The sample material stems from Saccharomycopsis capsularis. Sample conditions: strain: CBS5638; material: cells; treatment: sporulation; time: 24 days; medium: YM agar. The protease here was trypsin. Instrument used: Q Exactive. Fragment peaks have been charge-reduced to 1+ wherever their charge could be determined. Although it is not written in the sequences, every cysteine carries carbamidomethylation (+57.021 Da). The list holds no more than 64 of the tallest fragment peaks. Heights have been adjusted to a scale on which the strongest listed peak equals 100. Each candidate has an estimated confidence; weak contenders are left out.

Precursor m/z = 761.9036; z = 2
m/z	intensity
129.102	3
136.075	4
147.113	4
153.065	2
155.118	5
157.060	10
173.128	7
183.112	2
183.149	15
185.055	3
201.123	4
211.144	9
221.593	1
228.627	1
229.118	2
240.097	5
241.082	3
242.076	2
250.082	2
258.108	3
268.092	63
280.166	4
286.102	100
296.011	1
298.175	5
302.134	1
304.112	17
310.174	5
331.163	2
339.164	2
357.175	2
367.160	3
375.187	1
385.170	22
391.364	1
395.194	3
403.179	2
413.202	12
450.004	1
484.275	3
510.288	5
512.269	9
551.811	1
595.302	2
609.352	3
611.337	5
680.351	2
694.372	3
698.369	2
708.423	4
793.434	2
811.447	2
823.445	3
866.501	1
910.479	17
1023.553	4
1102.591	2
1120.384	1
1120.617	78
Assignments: 129.10 y1-H2O, 136.08 Y immonium, 147.11 y1, 173.13 int(TV-CO), 183.11 int(TV-H2O), 183.15 int(PL-CO), 185.06 b2-H2O, 201.12 int(TV), 211.14 int(PL), 286.10 b3-H2O, 298.18 int(TVP), 302.13 int(SDV), 304.11 b3, 310.17 y2, 375.19 a4, 385.17 b4-H2O, 403.18 b4, 413.20 int(PLSD), 512.27 int(PLSDV), 551.81 y10-H2O(2+), 595.30 b6-H2O, 609.35 y5, 708.42 y6, 823.45 y7, 910.48 y8, 1023.55 y9, 1102.59 y10-H2O, 1120.62 y10
Plausible peptides: {"DSTVPLSDVISVYK": "99%"}
PTMs: none
Calculated mass: 1521.7926 Da
Precursor error: +0.0 ppm
Explained intensity: 70%
Backbone bonds with an ion: 9 of 13
Cleavage: one end was not made by the enzyme
Order not shown by the fragments: D1-T3, I10-V12